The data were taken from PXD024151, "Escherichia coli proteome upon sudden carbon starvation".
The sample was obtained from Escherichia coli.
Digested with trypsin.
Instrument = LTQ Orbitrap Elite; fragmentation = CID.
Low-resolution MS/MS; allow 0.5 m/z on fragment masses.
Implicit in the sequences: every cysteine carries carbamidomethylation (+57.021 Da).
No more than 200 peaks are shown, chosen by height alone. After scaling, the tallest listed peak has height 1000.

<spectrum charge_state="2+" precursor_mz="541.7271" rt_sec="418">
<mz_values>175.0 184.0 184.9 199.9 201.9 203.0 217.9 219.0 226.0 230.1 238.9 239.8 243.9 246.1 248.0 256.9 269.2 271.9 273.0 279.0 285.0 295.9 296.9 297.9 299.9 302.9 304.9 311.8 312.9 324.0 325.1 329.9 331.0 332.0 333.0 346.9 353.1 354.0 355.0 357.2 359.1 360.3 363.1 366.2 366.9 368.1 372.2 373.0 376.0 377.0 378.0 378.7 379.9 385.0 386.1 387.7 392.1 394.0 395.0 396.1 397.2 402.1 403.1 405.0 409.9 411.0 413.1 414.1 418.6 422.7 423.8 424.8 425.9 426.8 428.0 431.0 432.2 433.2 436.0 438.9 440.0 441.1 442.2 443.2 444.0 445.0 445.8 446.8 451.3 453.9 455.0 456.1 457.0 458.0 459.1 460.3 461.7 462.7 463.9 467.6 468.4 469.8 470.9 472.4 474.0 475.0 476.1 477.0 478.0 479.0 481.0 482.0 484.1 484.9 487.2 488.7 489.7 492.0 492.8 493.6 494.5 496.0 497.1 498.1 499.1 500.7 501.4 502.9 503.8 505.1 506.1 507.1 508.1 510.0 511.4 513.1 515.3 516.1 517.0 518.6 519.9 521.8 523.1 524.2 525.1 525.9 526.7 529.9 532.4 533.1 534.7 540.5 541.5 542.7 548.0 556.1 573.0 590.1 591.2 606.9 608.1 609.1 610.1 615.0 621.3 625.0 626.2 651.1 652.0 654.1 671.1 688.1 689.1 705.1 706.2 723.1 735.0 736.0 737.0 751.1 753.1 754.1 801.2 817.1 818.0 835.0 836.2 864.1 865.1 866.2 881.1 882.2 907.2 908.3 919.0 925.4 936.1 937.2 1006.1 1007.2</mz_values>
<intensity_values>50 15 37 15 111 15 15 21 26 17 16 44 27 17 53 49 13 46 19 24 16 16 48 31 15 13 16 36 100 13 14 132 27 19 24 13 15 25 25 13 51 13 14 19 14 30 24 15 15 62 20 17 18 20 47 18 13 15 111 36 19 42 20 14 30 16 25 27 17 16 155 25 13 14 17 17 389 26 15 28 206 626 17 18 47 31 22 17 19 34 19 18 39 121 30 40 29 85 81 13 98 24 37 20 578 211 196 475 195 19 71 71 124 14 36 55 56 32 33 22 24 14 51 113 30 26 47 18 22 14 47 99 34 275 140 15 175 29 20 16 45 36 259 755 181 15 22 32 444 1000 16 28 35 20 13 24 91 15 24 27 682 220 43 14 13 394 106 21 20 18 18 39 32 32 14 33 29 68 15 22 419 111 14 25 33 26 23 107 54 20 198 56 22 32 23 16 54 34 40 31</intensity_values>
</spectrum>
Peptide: SNQQDDM[+15.9949]TK (99%)
Formula: C40H67N13O20S; Precursor mass error: +4.7 ppm; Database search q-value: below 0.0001; Protein's organism: Escherichia coli; Measured neutral mass: 1081.440 Da; Residues the ladder does not order: none
Matched peaks: 184.9 is b2-NH3, 201.9 is b2, 248.0 is y2, 312.9 is b3-NH3, 329.9 is b3, 395.0 is y3, 396.1 is y3 13C, 440.0 is b4-H2O, 441.1 is y7^2, 458.0 is b4, 459.1 is b4 13C, 492.0 is y4-H2O, 498.1 is y8^2, 510.0 is y4, 532.4 is prec-H2O^2, 556.1 is b5-NH3, 573.0 is b5, 625.0 is y5, 626.2 is y5 13C, 688.1 is b6, 753.1 is y6, 754.1 is y6 13C, 817.1 is b7-H2O, 818.0 is b7-NH3, 864.1 is y7-NH3, 865.1 is y7-NH3 13C, 881.1 is y7, 882.2 is y7 13C, 936.1 is b8, 937.2 is b8 13C